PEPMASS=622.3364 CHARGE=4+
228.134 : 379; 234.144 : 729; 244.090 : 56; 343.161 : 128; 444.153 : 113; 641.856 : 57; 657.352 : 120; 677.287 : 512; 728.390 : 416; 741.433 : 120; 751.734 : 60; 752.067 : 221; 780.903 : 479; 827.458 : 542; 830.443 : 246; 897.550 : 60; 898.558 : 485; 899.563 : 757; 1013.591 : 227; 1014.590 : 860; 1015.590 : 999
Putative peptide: GIDKATAAVVAELKNLSKPC[Carbamidomethyl]ADSK
Probability: 90%
Competing matches: nothing close
Modifications: carbamidomethylation on C20
Error: -1.8 ppm
Intensity explained: 48%
Backbone bonds with an ion: 6 of 23
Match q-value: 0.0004
Species: Pseudomonas putida
Measured neutral mass: 2485.316 Da
Order not shown by the fragments: G1-A7, A11-K18, P19-D22, S23-K24
Labelled peaks: 228.134 -> internal-NL, 234.144 -> y2, 444.153 -> internal-PC[Carbamidomethyl]AD, 657.352 -> b7, 677.287 -> y6, 728.390 -> b8, 751.734 -> b22 3+, 780.903 -> y14 2+, 827.458 -> b9, 830.443 -> y15 2+

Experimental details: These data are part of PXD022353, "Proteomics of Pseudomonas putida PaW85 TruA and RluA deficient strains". Sample source (organism): Pseudomonas putida KT2440. Conditions of this sample: strain: PaW85 (KT2440 isogenic); material: whole cells; genotype: rluA deletion; medium: M9 glucose + casamino acids; time: mid-log phase. The peptides come from proteins digested with trypsin. Measured on LTQ Orbitrap XL.